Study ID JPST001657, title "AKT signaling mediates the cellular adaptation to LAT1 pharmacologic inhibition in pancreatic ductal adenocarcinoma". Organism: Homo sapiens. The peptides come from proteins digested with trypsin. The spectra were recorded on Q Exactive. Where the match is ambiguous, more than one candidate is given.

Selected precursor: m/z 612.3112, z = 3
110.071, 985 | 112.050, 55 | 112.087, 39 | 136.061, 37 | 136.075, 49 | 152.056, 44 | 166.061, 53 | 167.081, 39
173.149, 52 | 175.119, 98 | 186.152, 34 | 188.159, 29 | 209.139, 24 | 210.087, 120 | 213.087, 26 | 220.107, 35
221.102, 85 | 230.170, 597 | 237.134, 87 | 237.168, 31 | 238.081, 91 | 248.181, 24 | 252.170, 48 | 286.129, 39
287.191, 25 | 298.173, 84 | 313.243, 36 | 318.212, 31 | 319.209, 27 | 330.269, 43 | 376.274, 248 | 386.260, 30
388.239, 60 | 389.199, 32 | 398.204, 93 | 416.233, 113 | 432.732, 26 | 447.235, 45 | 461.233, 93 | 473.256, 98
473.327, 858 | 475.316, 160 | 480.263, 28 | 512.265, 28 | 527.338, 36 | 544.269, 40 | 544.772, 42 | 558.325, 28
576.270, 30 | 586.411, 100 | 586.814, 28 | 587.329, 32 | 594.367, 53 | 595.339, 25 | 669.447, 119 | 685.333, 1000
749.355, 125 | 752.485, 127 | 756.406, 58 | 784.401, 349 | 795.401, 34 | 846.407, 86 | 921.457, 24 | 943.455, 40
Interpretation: (+229.16)-GEGPDVHM(+15.99)T(+79.97)LPK(+229.16), firm
Theoretical neutral mass: 1833.9102 Da | Explained intensity: 68% | Cleavages seen: 9 of 11 | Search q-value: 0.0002 | From protein: Neuroblast differentiation-associated protein AHNAK (AHNAK, Q09666) | Residues: 643-654 | Organism: Homo sapiens | Measured neutral mass: 1833.912 Da
Peak identities:
immonium H 110.071
int. VH-CO 209.139
int. PD 213.087
intact tag 230.170
int. VH 237.134
y2++ 237.168
b1 287.191
y1 376.274
a2 388.239
b2 416.233
b7++ 461.233
b3 473.256
y2 473.327
b9-H3PO4++ 576.270
y3 586.411
y4-H3PO4 669.447
b5 685.333
a6 756.406
b6 784.401
b7 921.457